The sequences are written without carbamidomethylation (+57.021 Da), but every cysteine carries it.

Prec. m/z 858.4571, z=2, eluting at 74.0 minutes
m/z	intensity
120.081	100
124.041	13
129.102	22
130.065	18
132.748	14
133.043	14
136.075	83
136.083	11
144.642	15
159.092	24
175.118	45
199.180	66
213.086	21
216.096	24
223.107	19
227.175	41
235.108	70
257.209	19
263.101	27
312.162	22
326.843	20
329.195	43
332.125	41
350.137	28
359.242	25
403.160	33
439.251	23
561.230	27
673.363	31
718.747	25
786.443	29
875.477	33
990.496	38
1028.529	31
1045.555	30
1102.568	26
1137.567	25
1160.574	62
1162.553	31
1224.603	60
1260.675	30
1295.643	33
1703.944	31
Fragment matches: 175.12 = y1, 359.24 = y3, 673.36 = y6, 786.44 = y7, 1045.56 = y9, 1160.57 = y10, 227.18 = b2, 1028.53 = y9-NH3, 439.25 = b4-H2O, 199.18 = a2
Top hit: LLETVDQMLAQDIAR
Reliability: very strong
Molecular formula: C73H126N20O25S
Monoisotopic mass: 1714.8924 Da
Explained intensity: 27%
Measured neutral mass: 1714.900 Da
Order taken from the database: E3-V5, Q7-M8, A10-D12, I13-A14

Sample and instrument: organism=Elysia crispata. Sample details: material: mucus; time: adult. Digested with trypsin. Recorded with HCD fragmentation (instrument: Q Exactive).